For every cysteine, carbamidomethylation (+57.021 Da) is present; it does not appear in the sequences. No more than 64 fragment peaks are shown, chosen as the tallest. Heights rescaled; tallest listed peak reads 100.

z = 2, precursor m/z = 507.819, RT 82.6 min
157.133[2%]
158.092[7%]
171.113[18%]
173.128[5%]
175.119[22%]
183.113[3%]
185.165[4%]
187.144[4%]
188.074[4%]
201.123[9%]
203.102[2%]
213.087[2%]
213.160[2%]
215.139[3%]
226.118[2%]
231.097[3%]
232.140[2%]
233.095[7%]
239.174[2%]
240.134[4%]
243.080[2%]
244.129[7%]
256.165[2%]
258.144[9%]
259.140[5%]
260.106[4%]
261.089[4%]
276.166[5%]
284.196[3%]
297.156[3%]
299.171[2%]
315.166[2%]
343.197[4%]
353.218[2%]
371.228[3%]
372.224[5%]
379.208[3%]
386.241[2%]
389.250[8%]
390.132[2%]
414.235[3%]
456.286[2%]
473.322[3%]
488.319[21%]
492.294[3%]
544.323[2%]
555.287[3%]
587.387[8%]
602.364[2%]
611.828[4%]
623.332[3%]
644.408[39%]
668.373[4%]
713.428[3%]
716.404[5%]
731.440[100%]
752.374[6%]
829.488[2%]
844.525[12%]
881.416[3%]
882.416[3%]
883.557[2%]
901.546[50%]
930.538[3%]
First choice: IGISGVVLTR
Probability: 99%
Mods: none; Chemical formula: C45H83N13O13; Theoretical neutral mass: 1013.6233 Da; Matched intensity: 79%; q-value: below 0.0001; Source protein: Signal recognition particle protein (ffh, Q5LNF9); Position in protein: 241-250; Species: Ruegeria pomeroyi; Order taken from the database: none
Peak assignments:
158.092  y1-NH3
171.113  b2
173.128  int IS-CO
175.119  y1
183.113  int IS-H2O
185.165  int VL-CO
187.144  int LT-CO
201.123  int IS
213.160  int VL
215.139  int LT
226.118  int SGV-H2O
240.134  int GIS-H2O
244.129  int SGV
256.165  int GVV
258.144  int GIS
259.140  y2-NH3
276.166  y2
284.196  b3
315.166  int GISG
343.197  int SGVV
353.218  b4-H2O
371.228  b4
372.224  y3-NH3
389.250  y3
488.319  y4
587.387  y5
644.408  y6
713.428  y7-H2O
731.440  y7
844.525  y8
901.546  y9

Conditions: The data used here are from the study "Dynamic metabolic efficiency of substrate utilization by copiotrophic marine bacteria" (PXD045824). Species in the dataset: Alteromonas macleodii and Ruegeria pomeroyi DSS-3. Conditions of this sample: strain: DSS-3; material: cells; medium: glucose + acetate. Proteolysis: trypsin. Spectra were acquired on Orbitrap Fusion.